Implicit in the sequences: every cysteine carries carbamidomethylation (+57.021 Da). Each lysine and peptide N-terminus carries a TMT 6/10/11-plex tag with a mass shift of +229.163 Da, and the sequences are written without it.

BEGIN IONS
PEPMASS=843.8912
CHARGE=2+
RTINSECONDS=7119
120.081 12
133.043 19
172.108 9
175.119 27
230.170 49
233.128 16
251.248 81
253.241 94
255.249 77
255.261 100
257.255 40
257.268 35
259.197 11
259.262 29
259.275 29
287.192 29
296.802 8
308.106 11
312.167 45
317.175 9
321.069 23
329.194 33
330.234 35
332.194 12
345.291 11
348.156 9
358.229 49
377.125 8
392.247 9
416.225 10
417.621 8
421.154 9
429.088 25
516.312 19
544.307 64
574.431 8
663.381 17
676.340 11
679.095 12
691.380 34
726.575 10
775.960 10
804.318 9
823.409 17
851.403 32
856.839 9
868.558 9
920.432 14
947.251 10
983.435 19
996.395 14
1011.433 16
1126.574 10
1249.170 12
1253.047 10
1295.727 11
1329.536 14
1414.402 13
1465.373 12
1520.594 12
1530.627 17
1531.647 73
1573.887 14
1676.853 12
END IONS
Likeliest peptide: GAWFCCPYSPGR, high
PTMs: only the fixed ones; Precursor error: +1.9 ppm; Intensity explained: 39%; Species: Cyprinodon variegatus; Neutral mass: 1685.768 Da; Order taken from the database: P7-Y8, P10-G11
Matched peaks:
y1: 175.119
y3: 329.194
y4: 416.225
y6: 676.340
y8: 996.395
y10: 1329.536
b1: 287.192
b2: 358.229
b3: 544.307
b4: 691.380
b5: 851.403
b6: 1011.433
y3-17: 312.167
a1: 259.197
a2: 330.234
a3: 516.312
a4: 663.381
a5: 823.409
a6: 983.435
internal-PYS: 348.156
internal-CPY: 421.154
imm. F: 120.081
imm. C(cam): 133.043
cleaved tag: 230.170

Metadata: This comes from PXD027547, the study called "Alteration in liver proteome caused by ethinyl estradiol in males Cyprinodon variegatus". Biological source: Cyprinodon variegatus. The sample: run type: fraction series; material: liver; sex: male; TMT mix: 5 ethinyl estradiol 100 ng/L pools and 5 solvent control (DMSO) pools; time: 7 days exposure. Digest: trypsin. Which instrument? LTQ Orbitrap Elite.